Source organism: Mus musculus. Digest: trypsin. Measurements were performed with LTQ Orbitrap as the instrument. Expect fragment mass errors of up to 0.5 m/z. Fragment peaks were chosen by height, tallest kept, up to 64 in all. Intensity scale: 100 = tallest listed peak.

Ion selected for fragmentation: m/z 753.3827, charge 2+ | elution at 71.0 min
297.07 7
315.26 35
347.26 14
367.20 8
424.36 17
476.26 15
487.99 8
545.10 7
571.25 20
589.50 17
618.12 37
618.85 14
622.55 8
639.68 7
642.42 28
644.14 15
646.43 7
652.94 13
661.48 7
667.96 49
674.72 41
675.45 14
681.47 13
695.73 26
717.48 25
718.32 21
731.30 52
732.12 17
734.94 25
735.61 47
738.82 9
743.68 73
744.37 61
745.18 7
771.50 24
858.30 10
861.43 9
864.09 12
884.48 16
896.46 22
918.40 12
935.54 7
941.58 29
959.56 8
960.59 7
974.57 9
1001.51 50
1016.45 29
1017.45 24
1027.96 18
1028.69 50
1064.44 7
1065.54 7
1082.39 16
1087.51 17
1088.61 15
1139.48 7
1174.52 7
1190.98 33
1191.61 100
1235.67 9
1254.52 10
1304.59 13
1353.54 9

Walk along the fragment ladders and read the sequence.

Taking the precursor at m/z 753.3827 with its charge of 2+, we get a neutral mass of 1504.751 Da.

y ladder, starting at 19.018 for water plus a proton, read from the C-terminus:
y? 367.20: +348.18 = residues not identified by this step
y? 424.36: +57.16 = G
y? 571.25: +146.89 = F
y? 642.42: +71.17 = A
y? 771.50: +129.08 = E
y? 884.48: +112.98 = L/I
y? 941.58: +57.10 = G
y? 1028.69: +87.11 = S
y? 1191.61: +162.92 = Y
y? 1304.59: +112.98 = L/I
Delta (MH+ - last y): 201.17 = maybe N + S; order not shown

b ions read from the N-terminal end; the starting point is a proton (1.007):
b? 315.26: +314.25 = maybe K/Q + W; order not shown
b? 622.55: +307.29 = maybe C(+57.02) + F, or C(+57.02) + M(+15.99); order not shown
b? 735.61: +113.06 = L/I
b? 935.54: +199.93 = maybe A + E, or L/I + S, or T + V; order not shown
b? 1082.39: +146.85 = F
b? 1139.48: +57.09 = G
b? 1254.52: +115.04 = D
b? 1353.54: +99.02 = V
From the final b ion to the whole peptide (MH+ minus water): 134.21 = residues not identified by this step

So far the sequence reads [gap 201.17]LYSGLEAFGDV[gap 134.21], with masses in place of the unread parts. L is written for L/I.

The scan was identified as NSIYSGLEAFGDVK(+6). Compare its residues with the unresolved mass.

NS weighs 201.075, for the gap of 201.17.
K(+6) weighs 134.115, for the gap of 134.21.
Its calculated mass is 1504.751 Da, and the precursor gives 1504.751.

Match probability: 0.99
Assignments: 297.07 = b3-H2O, 315.26 = b3, 367.20 = y3, 424.36 = y4, 571.25 = y5, 622.55 = b6, 642.42 = y6, 652.94 = y12++, 717.48 = b7-H2O, 735.61 = b7, 744.37 = precursor-H2O++, 771.50 = y7, 884.48 = y8, 918.40 = b9-NH3, 935.54 = b9, 941.58 = y9, 1028.69 = y10, 1064.44 = b10-H2O, 1065.54 = b10-NH3, 1082.39 = b10, 1139.48 = b11, 1174.52 = y11-NH3, 1191.61 = y11, 1254.52 = b12, 1304.59 = y12, 1353.54 = b13